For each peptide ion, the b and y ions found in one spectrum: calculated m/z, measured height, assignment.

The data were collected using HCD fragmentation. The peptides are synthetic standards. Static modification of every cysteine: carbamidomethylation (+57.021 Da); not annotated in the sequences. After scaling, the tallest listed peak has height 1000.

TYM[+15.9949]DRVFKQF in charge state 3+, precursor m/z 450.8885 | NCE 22
mass=166.086, height=50 y1
mass=265.118, height=107 b2
mass=285.158, height=3 y4 2+
mass=294.145, height=39 y2
mass=334.692, height=1 y5 2+
mass=342.145, height=17 b5 2+
mass=391.679, height=12 b6 2+
mass=412.154, height=7 b3
mass=412.742, height=24 y6 2+
mass=422.240, height=14 y3
mass=465.213, height=3 b7 2+
mass=470.256, height=115 y7 2+
mass=527.181, height=3 b4
mass=529.260, height=18 b8 2+
mass=543.774, height=1000 y8 2+
mass=569.308, height=23 y4
mass=593.290, height=81 b9 2+
mass=625.305, height=471 y9 2+
mass=668.377, height=6 y5
mass=683.282, height=6 b5
mass=782.350, height=3 b6
mass=824.478, height=2 y6
mass=929.419, height=7 b7
mass=939.505, height=2 y7
mass=1057.514, height=5 b8

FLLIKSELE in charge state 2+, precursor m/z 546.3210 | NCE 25
mass=148.060, height=159 y1
mass=261.145, height=58 y2
mass=261.160, height=584 b2
mass=374.244, height=147 b3
mass=416.245, height=53 y7 2+
mass=416.252, height=53 b7 2+
mass=472.787, height=21 y8 2+
mass=472.794, height=21 b8 2+
mass=477.219, height=12 y4
mass=487.328, height=28 b4
mass=605.314, height=182 y5
mass=615.423, height=4 b5
mass=702.455, height=7 b6
mass=718.398, height=345 y6
mass=831.482, height=1000 y7
mass=831.497, height=1000 b7
mass=944.566, height=157 y8
mass=944.582, height=157 b8

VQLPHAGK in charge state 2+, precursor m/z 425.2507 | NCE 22
mass=147.113, height=47 y1
mass=204.134, height=37 y2
mass=228.134, height=944 b2
mass=275.171, height=61 y3
mass=311.687, height=8 y6 2+
mass=341.218, height=228 b3
mass=375.716, height=161 y7 2+
mass=412.230, height=137 y4
mass=509.283, height=742 y5
mass=575.330, height=25 b5
mass=622.367, height=1000 y6
mass=750.426, height=147 y7

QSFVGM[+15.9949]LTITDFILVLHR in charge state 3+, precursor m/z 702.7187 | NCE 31
mass=175.119, height=356 y1
mass=216.098, height=214 b2
mass=312.178, height=229 y2
mass=319.211, height=58 y5 2+
mass=363.166, height=88 b3
mass=425.262, height=561 y3
mass=524.330, height=630 y4
mass=557.324, height=191 y9 2+
mass=637.414, height=1000 y5
mass=664.390, height=88 y11 2+
mass=720.932, height=69 y12 2+
mass=750.498, height=411 y6
mass=822.961, height=280 y14 2+
mass=880.423, height=61 b8
mass=897.567, height=357 y7
mass=1012.594, height=398 y8
mass=1113.641, height=865 y9
mass=1226.726, height=285 y10
mass=1327.773, height=199 y11
mass=1440.857, height=55 y12

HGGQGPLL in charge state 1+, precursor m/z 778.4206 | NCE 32
mass=195.088, height=544 b2
mass=245.186, height=70 y2
mass=252.109, height=276 b3
mass=342.239, height=480 y3
mass=380.168, height=1000 b4
mass=399.260, height=341 y4
mass=437.189, height=831 b5
mass=527.319, height=67 y5
mass=534.242, height=134 b6
mass=584.340, height=107 y6
mass=641.362, height=101 y7
mass=647.326, height=603 b7

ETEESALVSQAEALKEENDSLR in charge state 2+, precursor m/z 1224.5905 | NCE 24
mass=175.119, height=182 y1
mass=375.235, height=486 y3
mass=647.252, height=270 b6
mass=760.336, height=409 b7
mass=795.392, height=243 y14 2+
mass=859.404, height=403 b8
mass=862.390, height=485 y7
mass=946.436, height=230 b9
mass=980.503, height=353 y18 2+
mass=990.485, height=462 y8
mass=1045.024, height=296 y19 2+
mass=1160.069, height=333 y21 2+
mass=1174.606, height=220 y10
mass=1303.649, height=305 y11
mass=1374.686, height=482 y12
mass=1502.745, height=231 y13
mass=1589.777, height=1000 y14
mass=1688.845, height=429 y15
mass=1715.833, height=247 b16
mass=1801.929, height=242 y16

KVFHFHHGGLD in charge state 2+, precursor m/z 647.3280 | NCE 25
mass=134.045, height=12 y1
mass=228.171, height=106 b2
mass=247.129, height=47 y2
mass=304.150, height=13 y3
mass=361.172, height=112 y4
mass=375.239, height=136 b3
mass=460.212, height=81 y8 2+
mass=467.246, height=231 b7 2+
mass=495.756, height=203 b8 2+
mass=498.231, height=463 y5
mass=512.298, height=223 b4
mass=524.267, height=262 b9 2+
mass=533.746, height=587 y9 2+
mass=580.809, height=1000 b10 2+
mass=583.281, height=328 y10 2+
mass=635.290, height=271 y6
mass=659.366, height=188 b5
mass=782.358, height=247 y7
mass=796.425, height=287 b6
mass=919.417, height=228 y8
mass=933.484, height=171 b7
mass=990.506, height=14 b8
mass=1066.485, height=299 y9
mass=1165.554, height=75 y10

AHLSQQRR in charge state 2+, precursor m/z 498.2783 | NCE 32
mass=175.119, height=526 y1
mass=209.103, height=1000 b2
mass=322.187, height=311 b3
mass=394.230, height=176 y6 2+
mass=462.760, height=168 y7 2+
mass=674.369, height=189 y5
mass=787.453, height=211 y6
mass=821.438, height=220 b7

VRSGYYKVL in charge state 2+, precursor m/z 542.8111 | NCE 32
mass=132.102, height=33 y1
mass=231.170, height=176 y2
mass=256.177, height=27 b2
mass=343.200, height=15 y5 2+
mass=343.209, height=15 b3
mass=359.265, height=29 y3
mass=427.730, height=82 b7 2+
mass=477.264, height=814 b8 2+
mass=563.294, height=286 b5
mass=726.357, height=1000 b6
mass=854.452, height=749 b7
mass=953.520, height=22 b8

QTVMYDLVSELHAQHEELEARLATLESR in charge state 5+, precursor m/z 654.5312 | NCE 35
mass=175.119, height=193 y1
mass=230.114, height=1000 b2
mass=262.151, height=408 y2
mass=303.166, height=34 y5 2+
mass=329.182, height=279 b3
mass=391.194, height=29 y3
mass=460.222, height=24 b4
mass=463.256, height=38 y12 3+
mass=508.796, height=295 y9 2+
mass=551.957, height=34 y14 3+
mass=573.317, height=48 y10 2+
mass=605.325, height=71 y5
mass=618.322, height=46 y16 3+
mass=629.859, height=120 y11 2+
mass=664.008, height=428 y17 3+
mass=676.362, height=42 y6
mass=694.381, height=154 y12 2+
mass=701.703, height=254 y18 3+
mass=738.313, height=53 b6
mass=744.717, height=97 y19 3+
mass=758.902, height=136 y13 2+
mass=773.728, height=806 y20 3+
mass=806.751, height=367 y21 3+
mass=827.431, height=247 y14 2+
mass=844.445, height=177 y22 3+
mass=882.788, height=271 y23 3+
mass=891.461, height=213 y15 2+
mass=926.979, height=385 y16 2+
mass=937.142, height=179 y24 3+
mass=995.509, height=257 y17 2+
mass=1052.051, height=94 y18 2+
mass=1116.572, height=53 y19 2+
mass=1160.088, height=124 y20 2+

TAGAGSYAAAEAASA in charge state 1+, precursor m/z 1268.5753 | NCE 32
mass=230.114, height=477 b3
mass=301.151, height=958 b4
mass=608.267, height=561 b7
mass=679.305, height=675 b8
mass=750.342, height=1000 b9
mass=821.379, height=825 b10
mass=950.421, height=630 b11

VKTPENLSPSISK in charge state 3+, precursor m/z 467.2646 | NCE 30
mass=147.113, height=127 y1
mass=228.171, height=85 b2
mass=234.145, height=190 y2
mass=266.160, height=240 y5 2+
mass=278.160, height=19 b5 2+
mass=309.676, height=43 y6 2+
mass=329.218, height=47 b3
mass=335.182, height=53 b6 2+
mass=347.229, height=71 y3
mass=391.724, height=47 b7 2+
mass=434.261, height=141 y4
mass=527.282, height=40 b10 2+
mass=531.314, height=1000 y5
mass=536.288, height=60 y10 2+
mass=586.812, height=41 y11 2+
mass=618.346, height=476 y6
mass=650.859, height=67 y12 2+
mass=669.357, height=218 b6
mass=731.430, height=75 y7
mass=782.441, height=71 b7
mass=845.473, height=52 y8
mass=869.473, height=14 b8
mass=974.515, height=15 y9
mass=1071.568, height=27 y10

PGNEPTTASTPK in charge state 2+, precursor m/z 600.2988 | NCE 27
mass=147.113, height=57 y1
mass=155.081, height=126 b2
mass=244.166, height=428 y2
mass=269.124, height=203 b3
mass=398.167, height=679 b4
mass=401.719, height=37 y8 2+
mass=432.245, height=58 y4
mass=503.282, height=53 y5
mass=523.262, height=62 y10 2+
mass=551.772, height=58 y11 2+
mass=802.430, height=1000 y8
mass=931.473, height=108 y9
mass=956.432, height=133 b10
mass=1045.516, height=182 y10
mass=1102.537, height=226 y11